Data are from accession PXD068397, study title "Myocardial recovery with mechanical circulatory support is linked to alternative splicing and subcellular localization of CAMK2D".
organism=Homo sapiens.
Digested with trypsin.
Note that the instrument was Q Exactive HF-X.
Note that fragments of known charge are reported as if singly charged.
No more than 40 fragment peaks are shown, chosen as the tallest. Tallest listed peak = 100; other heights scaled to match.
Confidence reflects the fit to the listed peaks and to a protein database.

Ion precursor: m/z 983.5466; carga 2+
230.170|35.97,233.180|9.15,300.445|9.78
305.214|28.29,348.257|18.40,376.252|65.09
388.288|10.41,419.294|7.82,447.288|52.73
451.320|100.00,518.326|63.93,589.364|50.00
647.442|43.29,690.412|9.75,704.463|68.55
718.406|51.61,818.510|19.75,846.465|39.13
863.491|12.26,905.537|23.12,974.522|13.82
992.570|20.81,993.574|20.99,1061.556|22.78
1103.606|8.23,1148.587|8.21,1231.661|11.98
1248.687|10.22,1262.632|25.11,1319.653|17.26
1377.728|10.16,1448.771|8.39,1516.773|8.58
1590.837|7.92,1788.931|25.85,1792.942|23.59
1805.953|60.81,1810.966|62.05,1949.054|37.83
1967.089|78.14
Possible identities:
  (tmtpro)-AAAAEQQSSNGPVK(tmtpro) 99%
Calculated mass: 1965.0776 Da; Mass error: +0.5 ppm; Bonds covered: 12 of 13; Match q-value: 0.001; From protein: Beta-sarcoglycan (SGCB, Q16585); Residues: 6-19; Protein's organism: Homo sapiens; Precursor neutral mass: 1965.079 Da; Stretches of unproven order: P12-V13
Peak annotations:
y1: 451.320
y3: 647.442
y4: 704.463
y5: 818.510
y6: 905.537
y7: 992.570
y9: 1248.687
y10: 1377.728
y11: 1448.771
y13: 1590.837
b1: 376.252
b2: 447.288
b3: 518.326
b4: 589.364
b5: 718.406
b6: 846.465
b7: 974.522
b8: 1061.556
b9: 1148.587
b10: 1262.632
b11: 1319.653
y8-NH3: 1103.606
y9-NH3: 1231.661
a1: 348.257
a2: 419.294
a5: 690.412
intact tag: 305.214
y7 isotope: 993.574